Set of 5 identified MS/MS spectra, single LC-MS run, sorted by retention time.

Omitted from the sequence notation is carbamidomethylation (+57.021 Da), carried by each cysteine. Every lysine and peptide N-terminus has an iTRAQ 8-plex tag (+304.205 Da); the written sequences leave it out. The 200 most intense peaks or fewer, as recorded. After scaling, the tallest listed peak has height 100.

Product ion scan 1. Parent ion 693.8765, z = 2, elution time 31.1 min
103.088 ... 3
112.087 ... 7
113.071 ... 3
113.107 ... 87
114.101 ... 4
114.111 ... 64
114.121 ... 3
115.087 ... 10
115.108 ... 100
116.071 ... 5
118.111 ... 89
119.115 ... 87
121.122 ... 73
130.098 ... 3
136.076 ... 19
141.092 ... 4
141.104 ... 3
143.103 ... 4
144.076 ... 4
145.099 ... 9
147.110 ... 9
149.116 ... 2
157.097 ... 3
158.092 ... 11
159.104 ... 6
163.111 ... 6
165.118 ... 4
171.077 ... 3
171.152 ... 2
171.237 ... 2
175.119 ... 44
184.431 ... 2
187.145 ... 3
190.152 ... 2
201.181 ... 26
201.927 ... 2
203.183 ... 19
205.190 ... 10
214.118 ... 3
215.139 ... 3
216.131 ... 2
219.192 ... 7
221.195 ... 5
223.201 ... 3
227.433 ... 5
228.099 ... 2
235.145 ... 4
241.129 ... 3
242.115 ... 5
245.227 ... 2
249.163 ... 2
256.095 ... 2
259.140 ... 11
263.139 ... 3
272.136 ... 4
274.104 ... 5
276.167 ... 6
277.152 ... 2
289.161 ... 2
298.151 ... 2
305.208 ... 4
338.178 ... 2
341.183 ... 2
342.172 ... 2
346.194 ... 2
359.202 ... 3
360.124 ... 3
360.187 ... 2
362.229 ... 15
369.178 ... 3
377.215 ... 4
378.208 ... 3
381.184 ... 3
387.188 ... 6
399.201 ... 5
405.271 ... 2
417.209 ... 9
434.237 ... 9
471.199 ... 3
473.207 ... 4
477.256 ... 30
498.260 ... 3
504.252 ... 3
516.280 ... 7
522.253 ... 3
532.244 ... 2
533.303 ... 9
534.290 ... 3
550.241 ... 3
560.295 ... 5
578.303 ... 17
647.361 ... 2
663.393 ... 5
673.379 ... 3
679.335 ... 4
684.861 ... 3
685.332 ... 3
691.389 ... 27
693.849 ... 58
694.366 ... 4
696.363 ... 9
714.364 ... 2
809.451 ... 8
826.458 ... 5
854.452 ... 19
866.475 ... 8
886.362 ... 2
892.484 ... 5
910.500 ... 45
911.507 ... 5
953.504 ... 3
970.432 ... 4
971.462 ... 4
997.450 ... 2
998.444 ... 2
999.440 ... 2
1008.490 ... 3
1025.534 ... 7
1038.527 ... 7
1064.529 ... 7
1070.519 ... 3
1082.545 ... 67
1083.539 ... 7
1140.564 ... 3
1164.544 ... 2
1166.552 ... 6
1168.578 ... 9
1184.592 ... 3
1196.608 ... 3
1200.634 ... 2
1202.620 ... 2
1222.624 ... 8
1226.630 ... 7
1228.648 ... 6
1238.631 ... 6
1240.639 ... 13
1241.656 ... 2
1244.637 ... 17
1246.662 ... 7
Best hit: GDTLYVGTTR
Match confidence: high
Also possible: none close
Molecular formula: C53[13C]7H99N16[15N]O20
Fragment annotation: 115.11 -> reporter ion, 118.11 -> reporter ion, 113.11 -> reporter ion, 119.12 -> reporter ion, 121.12 -> reporter ion, 114.11 -> reporter ion, 910.50 -> y8, 175.12 -> y1, 477.26 -> b2, 691.39 -> b4, 854.45 -> b5, 136.08 -> Y immonium, 578.30 -> b3, 362.23 -> b1, 259.14 -> y2-NH3, 158.09 -> y1-NH3, 533.30 -> y5, 696.36 -> y6, 417.21 -> y4-NH3, 434.24 -> y4, 809.45 -> y7, 112.09 -> R-NH3 immonium, 1025.53 -> y9, 516.28 -> y5-NH3, 276.17 -> y2, 826.46 -> a5, 663.39 -> a4, 892.48 -> y8-H2O, 911.51 -> y8 isotope, 560.30 -> b3-H2O, 235.15 -> YV-CO internal, 679.34 -> y6-NH3, 377.22 -> y3, 114.12 -> reporter ion, 157.10 -> VG internal, 684.86 -> precursor-H2O++, 504.25 -> y9-H2O++, 215.14 -> TL internal, 263.14 -> YV internal, 673.38 -> b4-H2O, 359.20 -> y3-H2O, 1008.49 -> y9-NH3, 187.15 -> TL-CO internal, 360.19 -> y3-NH3, 277.15 -> LY internal

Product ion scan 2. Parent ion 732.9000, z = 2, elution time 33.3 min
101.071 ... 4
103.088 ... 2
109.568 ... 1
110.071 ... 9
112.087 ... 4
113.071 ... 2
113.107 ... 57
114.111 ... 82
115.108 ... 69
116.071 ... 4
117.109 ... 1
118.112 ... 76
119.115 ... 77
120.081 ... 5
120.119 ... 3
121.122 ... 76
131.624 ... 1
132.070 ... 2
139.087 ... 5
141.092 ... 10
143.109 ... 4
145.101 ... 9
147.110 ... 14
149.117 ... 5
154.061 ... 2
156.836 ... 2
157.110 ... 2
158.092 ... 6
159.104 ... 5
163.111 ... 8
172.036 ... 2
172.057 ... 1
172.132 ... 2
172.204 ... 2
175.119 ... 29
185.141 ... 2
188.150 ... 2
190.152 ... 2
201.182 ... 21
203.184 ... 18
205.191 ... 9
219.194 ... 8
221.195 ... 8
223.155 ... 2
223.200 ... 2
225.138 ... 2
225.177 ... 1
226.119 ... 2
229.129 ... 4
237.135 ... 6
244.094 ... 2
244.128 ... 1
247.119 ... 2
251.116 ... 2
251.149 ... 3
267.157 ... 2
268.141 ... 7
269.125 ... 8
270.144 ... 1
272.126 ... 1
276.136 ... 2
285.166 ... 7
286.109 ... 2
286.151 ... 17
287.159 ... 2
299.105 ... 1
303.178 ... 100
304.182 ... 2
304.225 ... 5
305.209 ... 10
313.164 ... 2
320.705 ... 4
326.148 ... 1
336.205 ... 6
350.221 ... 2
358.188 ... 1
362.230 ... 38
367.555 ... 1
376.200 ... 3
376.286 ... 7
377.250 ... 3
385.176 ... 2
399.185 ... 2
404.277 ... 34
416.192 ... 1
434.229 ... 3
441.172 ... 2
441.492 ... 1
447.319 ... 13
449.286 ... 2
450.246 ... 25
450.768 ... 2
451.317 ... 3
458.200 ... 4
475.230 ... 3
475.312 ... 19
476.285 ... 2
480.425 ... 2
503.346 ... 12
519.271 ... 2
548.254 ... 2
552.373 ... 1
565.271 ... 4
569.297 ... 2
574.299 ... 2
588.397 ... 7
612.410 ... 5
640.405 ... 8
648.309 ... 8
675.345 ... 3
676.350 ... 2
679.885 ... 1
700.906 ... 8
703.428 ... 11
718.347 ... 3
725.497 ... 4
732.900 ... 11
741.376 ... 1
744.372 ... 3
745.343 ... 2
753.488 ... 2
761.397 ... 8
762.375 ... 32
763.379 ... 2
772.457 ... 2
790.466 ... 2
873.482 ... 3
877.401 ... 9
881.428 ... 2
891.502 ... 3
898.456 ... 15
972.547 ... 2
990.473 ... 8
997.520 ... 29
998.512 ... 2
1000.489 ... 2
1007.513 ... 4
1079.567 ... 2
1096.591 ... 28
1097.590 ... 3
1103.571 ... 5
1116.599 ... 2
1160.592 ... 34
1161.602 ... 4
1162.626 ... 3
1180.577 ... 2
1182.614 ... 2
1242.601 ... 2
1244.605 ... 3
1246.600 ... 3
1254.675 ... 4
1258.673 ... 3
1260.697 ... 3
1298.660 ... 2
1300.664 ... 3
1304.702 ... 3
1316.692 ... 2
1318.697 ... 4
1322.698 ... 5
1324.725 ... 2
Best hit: GIIDSTVGDQR
Match confidence: high
Also possible: none close
Molecular formula: C54[13C]7H105N18[15N]O22
Fragment annotation: 303.18 -> y2, 114.11 -> reporter ion, 119.12 -> reporter ion, 121.12 -> reporter ion, 118.11 -> reporter ion, 115.11 -> reporter ion, 113.11 -> reporter ion, 362.23 -> b1, 762.38 -> y7, 175.12 -> y1, 475.31 -> b2, 286.15 -> y2-NH3, 447.32 -> a2, 732.90 -> precursor++, 703.43 -> b4, 877.40 -> y8, 990.47 -> y9, 285.17 -> y2-H2O, 588.40 -> b3, 158.09 -> y1-NH3, 1103.57 -> y10, 112.09 -> R-NH3 immonium, 458.20 -> y4-NH3, 101.07 -> Q immonium, 1162.63 -> b9, 873.48 -> b6-H2O, 475.23 -> y4, 675.35 -> y6, 120.12 -> reporter ion, 744.37 -> y7-H2O, 891.50 -> b6, 157.11 -> y1-H2O, 304.18 -> y2 isotope, 574.30 -> y5, 763.38 -> y7 isotope, 790.47 -> b5, 772.46 -> b5-H2O, 745.34 -> y7-NH3, 676.35 -> y6 isotope, 272.13 -> VGD internal, 117.11 -> reporter ion

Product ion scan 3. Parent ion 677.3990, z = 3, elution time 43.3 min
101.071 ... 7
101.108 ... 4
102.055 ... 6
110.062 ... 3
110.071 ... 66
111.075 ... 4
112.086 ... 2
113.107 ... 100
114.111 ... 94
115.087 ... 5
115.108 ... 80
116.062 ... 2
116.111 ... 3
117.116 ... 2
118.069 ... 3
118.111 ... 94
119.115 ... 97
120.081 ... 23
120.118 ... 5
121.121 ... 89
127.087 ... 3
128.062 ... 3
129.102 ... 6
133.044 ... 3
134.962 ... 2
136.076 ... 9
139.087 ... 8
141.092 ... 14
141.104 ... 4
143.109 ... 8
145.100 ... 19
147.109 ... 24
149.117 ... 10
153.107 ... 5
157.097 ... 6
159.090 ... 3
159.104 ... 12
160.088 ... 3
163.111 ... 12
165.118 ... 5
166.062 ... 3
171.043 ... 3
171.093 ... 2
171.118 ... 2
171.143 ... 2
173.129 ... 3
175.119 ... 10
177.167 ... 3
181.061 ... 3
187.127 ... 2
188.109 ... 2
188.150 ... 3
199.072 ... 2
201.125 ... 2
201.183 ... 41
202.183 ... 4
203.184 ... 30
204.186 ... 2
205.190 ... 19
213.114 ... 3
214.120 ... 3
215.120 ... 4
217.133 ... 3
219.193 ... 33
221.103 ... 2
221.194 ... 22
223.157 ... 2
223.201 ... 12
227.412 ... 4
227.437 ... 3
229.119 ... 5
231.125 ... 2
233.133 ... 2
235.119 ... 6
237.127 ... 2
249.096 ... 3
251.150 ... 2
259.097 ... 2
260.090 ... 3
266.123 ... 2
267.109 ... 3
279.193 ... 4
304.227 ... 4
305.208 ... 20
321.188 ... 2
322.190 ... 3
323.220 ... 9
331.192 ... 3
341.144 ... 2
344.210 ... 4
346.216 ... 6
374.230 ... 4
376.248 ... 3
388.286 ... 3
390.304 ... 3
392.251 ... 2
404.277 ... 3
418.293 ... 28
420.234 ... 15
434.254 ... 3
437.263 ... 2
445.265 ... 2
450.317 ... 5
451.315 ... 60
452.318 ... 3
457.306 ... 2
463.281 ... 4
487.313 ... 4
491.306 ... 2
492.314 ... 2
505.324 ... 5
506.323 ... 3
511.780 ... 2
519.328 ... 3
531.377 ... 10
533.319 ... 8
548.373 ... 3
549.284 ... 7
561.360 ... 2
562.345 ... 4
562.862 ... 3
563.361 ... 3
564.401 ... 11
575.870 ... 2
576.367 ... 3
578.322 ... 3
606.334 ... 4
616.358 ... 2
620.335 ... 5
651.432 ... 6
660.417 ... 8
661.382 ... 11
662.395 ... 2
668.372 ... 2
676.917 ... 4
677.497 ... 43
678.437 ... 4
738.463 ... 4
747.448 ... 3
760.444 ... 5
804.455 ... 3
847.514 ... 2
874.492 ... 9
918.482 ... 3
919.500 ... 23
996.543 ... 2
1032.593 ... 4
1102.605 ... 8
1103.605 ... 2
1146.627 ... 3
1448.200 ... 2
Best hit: DLQVNVEHLVQK
Match confidence: high
Also possible: none close
Molecular formula: C76[13C]14H152N24[15N]2O26
Fragment annotation: 113.11 -> reporter ion, 119.12 -> reporter ion, 118.11 -> reporter ion, 114.11 -> reporter ion, 121.12 -> reporter ion, 115.11 -> reporter ion, 110.07 -> H immonium, 451.32 -> y1, 420.23 -> b1, 661.38 -> b3, 874.49 -> b5, 1102.61 -> b7, 533.32 -> b2, 101.07 -> Q immonium, 102.06 -> E immonium, 505.32 -> a2, 120.12 -> reporter ion, 760.44 -> b4, 620.34 -> b8++, 111.08 -> H immonium isotope, 562.35 -> y2-NH3, 116.11 -> reporter ion, 452.32 -> y1 isotope, 506.32 -> a2 isotope, 1103.61 -> b7 isotope, 561.36 -> y2-H2O, 117.12 -> reporter ion, 668.37 -> b9-NH3++
Looks chimeric with: LLESGDLNM(+15.99)SSIK (3+), giving 531.38 -> b2, 564.40 -> y2, 651.43 -> y3, 660.42 -> b3, 738.46 -> y4, 747.45 -> b4, 919.50 -> b6, 1146.63 -> b8

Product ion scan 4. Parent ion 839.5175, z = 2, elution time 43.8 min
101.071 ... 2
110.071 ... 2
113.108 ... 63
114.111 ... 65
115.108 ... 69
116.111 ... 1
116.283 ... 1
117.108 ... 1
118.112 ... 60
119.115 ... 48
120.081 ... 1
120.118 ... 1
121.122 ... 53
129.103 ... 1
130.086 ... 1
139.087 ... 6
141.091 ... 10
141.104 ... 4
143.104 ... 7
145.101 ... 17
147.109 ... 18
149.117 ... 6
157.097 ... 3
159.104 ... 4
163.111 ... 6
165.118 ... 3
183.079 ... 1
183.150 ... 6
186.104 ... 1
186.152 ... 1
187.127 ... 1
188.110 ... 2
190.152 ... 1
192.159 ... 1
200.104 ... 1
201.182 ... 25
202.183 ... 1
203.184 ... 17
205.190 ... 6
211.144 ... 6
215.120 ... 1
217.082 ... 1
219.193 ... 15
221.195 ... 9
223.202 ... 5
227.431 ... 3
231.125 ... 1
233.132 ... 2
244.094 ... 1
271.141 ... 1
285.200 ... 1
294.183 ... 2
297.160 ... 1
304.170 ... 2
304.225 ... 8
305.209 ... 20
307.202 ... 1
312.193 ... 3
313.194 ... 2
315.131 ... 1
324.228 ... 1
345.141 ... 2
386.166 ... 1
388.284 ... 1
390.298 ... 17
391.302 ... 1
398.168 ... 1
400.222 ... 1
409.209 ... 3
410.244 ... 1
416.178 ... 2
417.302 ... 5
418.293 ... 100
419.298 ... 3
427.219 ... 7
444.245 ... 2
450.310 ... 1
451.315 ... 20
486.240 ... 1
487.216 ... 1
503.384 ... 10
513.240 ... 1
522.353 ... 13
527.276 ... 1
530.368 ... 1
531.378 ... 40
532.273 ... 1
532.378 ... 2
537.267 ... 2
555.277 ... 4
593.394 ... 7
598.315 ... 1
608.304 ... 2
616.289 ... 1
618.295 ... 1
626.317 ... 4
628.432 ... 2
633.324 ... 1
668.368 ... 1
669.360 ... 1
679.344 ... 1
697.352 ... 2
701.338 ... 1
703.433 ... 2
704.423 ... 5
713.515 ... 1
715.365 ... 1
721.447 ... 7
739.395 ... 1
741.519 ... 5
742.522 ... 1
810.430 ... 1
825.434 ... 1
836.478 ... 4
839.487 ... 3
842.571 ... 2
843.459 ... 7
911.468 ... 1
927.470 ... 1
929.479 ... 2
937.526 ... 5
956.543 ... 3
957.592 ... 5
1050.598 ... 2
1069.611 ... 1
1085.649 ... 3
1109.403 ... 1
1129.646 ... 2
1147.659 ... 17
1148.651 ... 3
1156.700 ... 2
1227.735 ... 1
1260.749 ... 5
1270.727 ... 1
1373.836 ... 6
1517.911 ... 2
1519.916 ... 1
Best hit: LLPLTDQAAK
Match confidence: high
Also possible: none close
Molecular formula: C62[13C]14H132N18[15N]2O21
Fragment annotation: 418.29 -> b1, 115.11 -> reporter ion, 114.11 -> reporter ion, 113.11 -> reporter ion, 118.11 -> reporter ion, 121.12 -> reporter ion, 119.12 -> reporter ion, 531.38 -> b2, 451.32 -> y1, 1147.66 -> y8, 390.30 -> a1, 522.35 -> y2, 503.38 -> a2, 721.45 -> y4, 593.39 -> y3, 427.22 -> PLTD internal, 183.15 -> LP-CO internal, 211.14 -> LP internal, 937.53 -> y6, 957.59 -> b6, 741.52 -> b4, 704.42 -> y4-NH3, 1260.75 -> y9, 555.28 -> PLTDQ internal, 626.32 -> PLTDQA internal, 836.48 -> y5, 312.19 -> PLT internal, 419.30 -> b1 isotope, 1085.65 -> b7, 345.14 -> TDQ internal, 532.38 -> b2 isotope, 1050.60 -> y7, 1156.70 -> b8, 1129.65 -> y8-H2O, 294.18 -> PLT-H2O internal, 101.07 -> Q immonium, 628.43 -> b3, 313.19 -> PLT internal isotope, 842.57 -> b5, 416.18 -> TDQA internal, 117.11 -> reporter ion, 244.09 -> DQ internal, 1227.74 -> b9, 200.10 -> QA internal, 386.17 -> DQAA internal, 324.23 -> LPL internal, 120.12 -> reporter ion, 116.11 -> reporter ion, 315.13 -> DQA internal, 742.52 -> b4 isotope, 217.08 -> TD internal, 391.30 -> a1 isotope, 271.14 -> QAA internal

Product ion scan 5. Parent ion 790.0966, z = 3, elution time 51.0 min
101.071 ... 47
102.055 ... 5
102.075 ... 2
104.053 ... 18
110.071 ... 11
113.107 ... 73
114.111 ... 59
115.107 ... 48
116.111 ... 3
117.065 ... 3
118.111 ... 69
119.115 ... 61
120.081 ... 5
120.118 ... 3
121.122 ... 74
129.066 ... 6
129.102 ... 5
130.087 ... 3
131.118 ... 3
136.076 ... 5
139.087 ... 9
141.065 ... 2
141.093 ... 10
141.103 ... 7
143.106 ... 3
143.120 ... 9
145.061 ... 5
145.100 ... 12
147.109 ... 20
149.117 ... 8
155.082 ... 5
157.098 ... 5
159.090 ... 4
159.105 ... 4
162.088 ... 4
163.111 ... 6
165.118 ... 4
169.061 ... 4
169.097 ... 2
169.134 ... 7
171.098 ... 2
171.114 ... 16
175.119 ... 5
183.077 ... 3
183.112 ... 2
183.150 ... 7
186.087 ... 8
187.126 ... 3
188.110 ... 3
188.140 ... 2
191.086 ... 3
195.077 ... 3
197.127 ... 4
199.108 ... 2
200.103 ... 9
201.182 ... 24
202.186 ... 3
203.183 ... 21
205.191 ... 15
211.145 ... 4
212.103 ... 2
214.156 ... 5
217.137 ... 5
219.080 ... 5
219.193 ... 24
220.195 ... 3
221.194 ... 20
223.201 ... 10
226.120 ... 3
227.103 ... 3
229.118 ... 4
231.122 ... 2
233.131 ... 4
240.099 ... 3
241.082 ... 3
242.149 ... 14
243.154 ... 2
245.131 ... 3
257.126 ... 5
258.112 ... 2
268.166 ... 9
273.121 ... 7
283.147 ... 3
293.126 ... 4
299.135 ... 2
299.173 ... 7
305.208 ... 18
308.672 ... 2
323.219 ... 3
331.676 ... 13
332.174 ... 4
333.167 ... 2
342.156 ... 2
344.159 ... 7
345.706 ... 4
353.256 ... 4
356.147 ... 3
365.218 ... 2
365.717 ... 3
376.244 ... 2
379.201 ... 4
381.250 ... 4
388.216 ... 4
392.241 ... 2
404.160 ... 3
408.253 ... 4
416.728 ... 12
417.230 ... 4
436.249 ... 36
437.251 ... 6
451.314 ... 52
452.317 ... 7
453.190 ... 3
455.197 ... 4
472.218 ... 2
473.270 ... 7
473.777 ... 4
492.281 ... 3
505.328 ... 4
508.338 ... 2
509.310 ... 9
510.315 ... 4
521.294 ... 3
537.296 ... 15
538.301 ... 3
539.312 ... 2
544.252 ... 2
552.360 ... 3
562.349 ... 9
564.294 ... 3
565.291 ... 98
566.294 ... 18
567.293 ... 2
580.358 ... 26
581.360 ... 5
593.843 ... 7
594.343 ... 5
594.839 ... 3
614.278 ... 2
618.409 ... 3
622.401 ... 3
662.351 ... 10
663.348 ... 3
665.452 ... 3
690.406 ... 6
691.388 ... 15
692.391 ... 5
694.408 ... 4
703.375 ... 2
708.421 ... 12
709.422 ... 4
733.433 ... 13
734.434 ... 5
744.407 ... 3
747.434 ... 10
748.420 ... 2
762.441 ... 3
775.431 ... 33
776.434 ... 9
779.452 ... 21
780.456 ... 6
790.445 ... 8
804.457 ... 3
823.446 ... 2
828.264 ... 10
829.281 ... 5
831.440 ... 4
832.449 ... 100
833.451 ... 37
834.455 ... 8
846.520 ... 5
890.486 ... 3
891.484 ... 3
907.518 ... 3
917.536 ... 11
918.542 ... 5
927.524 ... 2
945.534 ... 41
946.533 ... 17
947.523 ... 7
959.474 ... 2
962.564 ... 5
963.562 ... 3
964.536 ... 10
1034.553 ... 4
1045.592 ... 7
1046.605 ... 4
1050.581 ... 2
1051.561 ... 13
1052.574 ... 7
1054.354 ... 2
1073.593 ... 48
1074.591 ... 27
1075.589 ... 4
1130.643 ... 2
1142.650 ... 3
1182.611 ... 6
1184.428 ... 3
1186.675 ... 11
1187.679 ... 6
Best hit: MEPLGLQLMSGQAQEK
Match confidence: high
Also possible: none close
Molecular formula: C88[13C]14H174N26[15N]2O31S2
Fragment annotation: 832.45 -> b5, 565.29 -> b2, 121.12 -> reporter ion, 113.11 -> reporter ion, 118.11 -> reporter ion, 119.12 -> reporter ion, 114.11 -> reporter ion, 451.31 -> y1, 115.11 -> reporter ion, 1073.59 -> b7, 101.07 -> Q immonium, 945.53 -> b6, 833.45 -> b5 isotope, 436.25 -> b1, 775.43 -> b4, 1074.59 -> b7 isotope, 580.36 -> y2, 779.45 -> y4, 566.29 -> b2 isotope, 104.05 -> M immonium, 946.53 -> b6 isotope, 171.11 -> LG internal, 537.30 -> a2, 691.39 -> y3-NH3, 242.15 -> LQ internal, 1051.56 -> y7, 708.42 -> y3, 917.54 -> a6, 1186.68 -> b8, 747.43 -> a4, 964.54 -> y6, 662.35 -> b3, 776.43 -> b4 isotope, 200.10 -> QA internal, 562.35 -> y2-H2O, 268.17 -> PLG internal, 834.46 -> b5 2nd isotope, 186.09 -> GQ internal, 299.17 -> GLQ internal, 452.32 -> y1 isotope, 183.15 -> PL-CO internal, 1045.59 -> a7, 1052.57 -> y7 isotope, 1187.68 -> b8 isotope, 690.41 -> y3-H2O, 437.25 -> b1 isotope, 780.46 -> y4 isotope, 1182.61 -> y8, 217.14 -> LM-CO internal, 214.16 -> LQ-CO internal, 692.39 -> y3-NH3 isotope, 219.08 -> MS internal, 918.54 -> a6 isotope, 102.06 -> E immonium, 145.06 -> SG internal, 581.36 -> y2 isotope, 408.25 -> a1, 1046.61 -> a7 isotope, 211.15 -> PL internal, 1075.59 -> b7 2nd isotope, 381.25 -> PLGL internal, 709.42 -> y3 isotope, 345.71 -> y3-H2O++, 1034.55 -> y7-NH3, 663.35 -> b3 isotope, 227.10 -> EP internal, 116.11 -> reporter ion, 245.13 -> LM internal, 890.49 -> y5-NH3, 120.12 -> reporter ion, 404.16 -> MSGQ internal, 117.07 -> SG-CO internal, 538.30 -> a2 isotope, 191.09 -> MS-CO internal, 804.46 -> a5, 907.52 -> y5, 891.48 -> y5-NH3 isotope, 567.29 -> b2 2nd isotope, 703.38 -> y10-H2O++, 199.11 -> EP-CO internal, 243.15 -> LQ internal isotope, 927.52 -> b6-H2O, 102.08 -> Q immonium isotope

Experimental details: organism=Capra hircus. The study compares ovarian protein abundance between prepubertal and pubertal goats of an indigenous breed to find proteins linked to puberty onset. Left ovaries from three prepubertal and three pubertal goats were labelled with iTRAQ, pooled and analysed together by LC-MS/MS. The enzyme used for digestion was trypsin. Acquired on Q Exactive HF.